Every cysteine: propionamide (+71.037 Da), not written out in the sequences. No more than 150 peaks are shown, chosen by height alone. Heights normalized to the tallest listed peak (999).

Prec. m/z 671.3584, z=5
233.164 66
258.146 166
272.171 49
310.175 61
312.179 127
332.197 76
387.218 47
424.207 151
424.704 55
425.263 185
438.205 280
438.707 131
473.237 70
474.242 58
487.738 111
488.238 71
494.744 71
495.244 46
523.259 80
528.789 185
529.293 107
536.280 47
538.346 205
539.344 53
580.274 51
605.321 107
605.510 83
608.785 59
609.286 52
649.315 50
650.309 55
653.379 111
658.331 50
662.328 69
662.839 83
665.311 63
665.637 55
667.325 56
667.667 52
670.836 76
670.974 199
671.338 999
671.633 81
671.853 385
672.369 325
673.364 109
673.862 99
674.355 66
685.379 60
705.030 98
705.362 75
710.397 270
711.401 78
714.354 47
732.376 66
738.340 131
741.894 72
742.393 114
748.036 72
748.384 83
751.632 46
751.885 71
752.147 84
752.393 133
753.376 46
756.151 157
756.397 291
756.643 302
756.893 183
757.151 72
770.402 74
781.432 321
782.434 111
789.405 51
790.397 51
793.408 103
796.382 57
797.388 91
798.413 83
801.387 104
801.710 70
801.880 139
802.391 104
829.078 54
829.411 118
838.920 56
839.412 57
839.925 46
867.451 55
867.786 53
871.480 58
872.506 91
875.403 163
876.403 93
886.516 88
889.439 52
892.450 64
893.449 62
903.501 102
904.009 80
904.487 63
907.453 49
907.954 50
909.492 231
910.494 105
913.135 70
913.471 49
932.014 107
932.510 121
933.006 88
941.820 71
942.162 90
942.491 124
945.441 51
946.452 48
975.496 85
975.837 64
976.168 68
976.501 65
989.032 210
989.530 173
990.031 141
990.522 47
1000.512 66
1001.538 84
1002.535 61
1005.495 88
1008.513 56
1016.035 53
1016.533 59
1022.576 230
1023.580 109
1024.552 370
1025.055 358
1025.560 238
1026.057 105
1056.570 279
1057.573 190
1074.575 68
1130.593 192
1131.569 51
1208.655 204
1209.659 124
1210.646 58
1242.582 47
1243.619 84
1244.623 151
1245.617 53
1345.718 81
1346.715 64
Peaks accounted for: y2 = 312.179, b3 = 332.197, y3 = 425.263, internal PTSHL = 536.280, y4 = 538.346, y5 = 653.379, y11^2+ = 673.364, y11^2+ M+1 = 673.862, y6 = 710.397, y6 M+1 = 711.401, y12^2+ = 741.894, y12^2+ M+1 = 742.393, y7 = 781.432, y7 M+1 = 782.434, y15^2+ = 903.501, y15^2+ M+1 = 904.009, y8 = 909.492, y8 M+1 = 910.494, y16^2+ = 932.014, y16^2+ M+1 = 932.510, y16^2+ M+2 = 933.006, y25^3+ = 941.820, y25^3+ M+1 = 942.162, y25^3+ M+2 = 942.491, y26^3+ = 975.496, y26^3+ M+1 = 975.837, y26^3+ M+2 = 976.168, y26^3+ M+3 = 976.501, y17^2+ = 989.032, y17^2+ M+1 = 989.530, y17^2+ M+2 = 990.031, y18-17^2+ = 1016.035, y18-17^2+ M+1 = 1016.533, y9 = 1022.576, y9 M+1 = 1023.580, y18^2+ = 1024.552, y18^2+ M+1 = 1025.055, y18^2+ M+2 = 1025.560, y18^2+ M+3 = 1026.057, y10 = 1208.655, y10 M+1 = 1209.659, y11 = 1345.718, y11 M+1 = 1346.715
Candidate: AFLPTSHLSDHVANGPLLHHWLQAGDILHR (high)
Calculated mass: 3351.7377 Da | Precursor error: +5.3 ppm | Intensity explained: 35% | Backbone bonds with an ion: 18 of 29 | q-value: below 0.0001 | Protein: Protein RRP5 homolog (PDCD11, Q14690) | Protein positions: 662-691 | Taxon: Homo sapiens | Residues the ladder does not order: A1-L3, S6-V12, P16-L18, H29-R30

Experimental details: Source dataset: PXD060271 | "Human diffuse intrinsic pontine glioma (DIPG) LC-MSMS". Biological source: Homo sapiens. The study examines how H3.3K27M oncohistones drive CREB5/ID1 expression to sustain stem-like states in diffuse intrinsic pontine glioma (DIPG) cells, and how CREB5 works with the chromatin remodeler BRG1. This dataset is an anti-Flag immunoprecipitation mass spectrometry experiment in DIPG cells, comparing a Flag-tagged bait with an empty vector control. For digestion, trypsin was used. Tandem mass spectra were obtained on Q Exactive HF by means of HCD fragmentation.